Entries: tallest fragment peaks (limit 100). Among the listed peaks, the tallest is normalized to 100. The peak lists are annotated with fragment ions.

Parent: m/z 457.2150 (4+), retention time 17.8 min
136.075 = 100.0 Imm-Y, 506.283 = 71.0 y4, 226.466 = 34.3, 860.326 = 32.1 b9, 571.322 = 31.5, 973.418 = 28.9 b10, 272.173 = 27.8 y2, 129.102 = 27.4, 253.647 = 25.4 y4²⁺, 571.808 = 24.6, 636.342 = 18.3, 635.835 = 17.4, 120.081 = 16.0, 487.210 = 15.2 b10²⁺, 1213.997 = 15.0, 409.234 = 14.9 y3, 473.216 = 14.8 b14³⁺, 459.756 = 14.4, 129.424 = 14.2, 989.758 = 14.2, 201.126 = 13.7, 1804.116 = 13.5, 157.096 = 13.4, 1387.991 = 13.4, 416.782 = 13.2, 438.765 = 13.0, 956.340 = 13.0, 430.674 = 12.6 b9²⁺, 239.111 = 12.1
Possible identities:
1. (-17.03)-QEHSHSGGGLPSYPHPR: 0.90
Modified residues: cyclisation to pyroglutamate on the N-terminus | Formula: C79H112N26O25 | Monoisotopic mass: 1824.8292 Da | Mass error: +0.9 ppm | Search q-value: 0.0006 | Precursor neutral mass: 1824.831 Da

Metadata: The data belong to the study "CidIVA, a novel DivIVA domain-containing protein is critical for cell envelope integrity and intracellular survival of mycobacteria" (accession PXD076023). Sample details: organism: Mycobacterium smegmatis; material: cell lysate immunoprecipitate; treatment: anti-FLAG pull-down; time: 12 h growth. The protease here was trypsin. Acquired on orbitrap with HCD.